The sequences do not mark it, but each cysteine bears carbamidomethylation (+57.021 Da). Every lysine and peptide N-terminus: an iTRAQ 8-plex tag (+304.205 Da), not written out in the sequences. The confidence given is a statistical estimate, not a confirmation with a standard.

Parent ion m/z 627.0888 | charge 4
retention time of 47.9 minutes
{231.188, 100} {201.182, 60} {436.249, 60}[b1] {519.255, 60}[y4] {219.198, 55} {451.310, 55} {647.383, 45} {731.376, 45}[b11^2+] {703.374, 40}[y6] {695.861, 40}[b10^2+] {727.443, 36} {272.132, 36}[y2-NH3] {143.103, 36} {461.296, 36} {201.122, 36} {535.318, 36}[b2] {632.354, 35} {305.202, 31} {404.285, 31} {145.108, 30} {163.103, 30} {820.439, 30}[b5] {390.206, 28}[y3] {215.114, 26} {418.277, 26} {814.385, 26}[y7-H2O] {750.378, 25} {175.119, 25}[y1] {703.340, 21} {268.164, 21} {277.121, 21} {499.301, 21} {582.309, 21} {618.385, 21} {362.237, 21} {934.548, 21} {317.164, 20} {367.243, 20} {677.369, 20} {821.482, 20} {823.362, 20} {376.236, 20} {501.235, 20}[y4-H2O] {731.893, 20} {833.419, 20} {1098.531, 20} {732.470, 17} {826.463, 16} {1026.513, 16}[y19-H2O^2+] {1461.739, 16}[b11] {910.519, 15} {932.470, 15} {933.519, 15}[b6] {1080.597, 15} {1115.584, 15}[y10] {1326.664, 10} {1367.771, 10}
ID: MVLGDIADRDAIVEALETNR
Confidence in the match: high
Elemental formula: C99[13C]7H181N30[15N]O36S; Calculated mass: 2504.3211 Da; Error: +2.0 ppm; Explained intensity: 31%; Protein match: non-specific serine/threonine protein kinase (SNRK, A0ABI7WDA8); Residues: 302-321; Order taken from the database: L3-D5, A7-D10, I12-E14, A15-L16, T18-N19

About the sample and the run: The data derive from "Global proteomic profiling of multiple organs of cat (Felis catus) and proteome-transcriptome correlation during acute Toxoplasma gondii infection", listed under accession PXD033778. In terms of species, the sample is from Felis catus. The sample: time: 7 days post-infection. Proteins were cut into peptides with trypsin. These spectra were measured on TripleTOF 5600.